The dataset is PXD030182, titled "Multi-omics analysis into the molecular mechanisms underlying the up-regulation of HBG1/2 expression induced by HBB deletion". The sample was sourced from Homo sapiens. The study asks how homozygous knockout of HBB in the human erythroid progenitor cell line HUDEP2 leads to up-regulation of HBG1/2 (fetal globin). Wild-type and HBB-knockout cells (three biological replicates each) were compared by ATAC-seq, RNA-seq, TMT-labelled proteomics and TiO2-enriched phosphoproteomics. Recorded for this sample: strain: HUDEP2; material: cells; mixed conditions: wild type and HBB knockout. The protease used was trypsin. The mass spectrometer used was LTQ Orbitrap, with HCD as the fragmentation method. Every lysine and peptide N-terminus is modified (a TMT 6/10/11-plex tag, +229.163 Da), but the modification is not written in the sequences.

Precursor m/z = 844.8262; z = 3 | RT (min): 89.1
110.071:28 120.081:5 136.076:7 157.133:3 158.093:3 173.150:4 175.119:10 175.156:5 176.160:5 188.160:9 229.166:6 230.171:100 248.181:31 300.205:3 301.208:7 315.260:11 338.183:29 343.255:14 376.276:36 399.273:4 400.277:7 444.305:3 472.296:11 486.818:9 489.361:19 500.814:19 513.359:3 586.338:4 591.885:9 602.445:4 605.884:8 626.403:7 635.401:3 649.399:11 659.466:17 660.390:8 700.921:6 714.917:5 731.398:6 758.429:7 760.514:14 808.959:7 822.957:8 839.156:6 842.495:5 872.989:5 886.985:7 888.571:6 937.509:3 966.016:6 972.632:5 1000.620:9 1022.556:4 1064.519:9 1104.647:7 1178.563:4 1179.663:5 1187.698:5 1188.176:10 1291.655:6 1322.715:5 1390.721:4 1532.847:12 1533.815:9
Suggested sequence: LENGKPLSMSEQTGLLK
Assignment confidence: near certain, 99%
Competing matches: none close
Chemical formula: C103[13C]12H197N24[15N]3O33S | Calculated mass: 2531.4601 Da | Precursor mass error: -1.3 ppm | Share of listed intensity explained: 56% | Bond coverage: 14 of 16 | Protein's organism: Homo sapiens
Labelled peaks: y1 at 376.276 | y2 at 489.361 | y3 at 602.445 | y4 at 659.466 | y5 at 760.514 | y6 at 888.571 | y8 at 1104.647 | y10 at 1322.715 | y12 at 1532.847 | b1 at 343.255 | b2 at 472.296 | b3 at 586.338 | b5 at 1000.620 | b5²⁺ at 500.814 | b7²⁺ at 605.884 | b8²⁺ at 649.399 | b9²⁺ at 714.917 | b10²⁺ at 758.429 | b11²⁺ at 822.957 | b12²⁺ at 886.985 | b13²⁺ at 937.509 | b14²⁺ at 966.016 | b15²⁺ at 1022.556 | a1 at 315.260 | a2 at 444.305 | a5 at 972.632 | prec-NH3³⁺ at 839.156 | whole tag at 230.171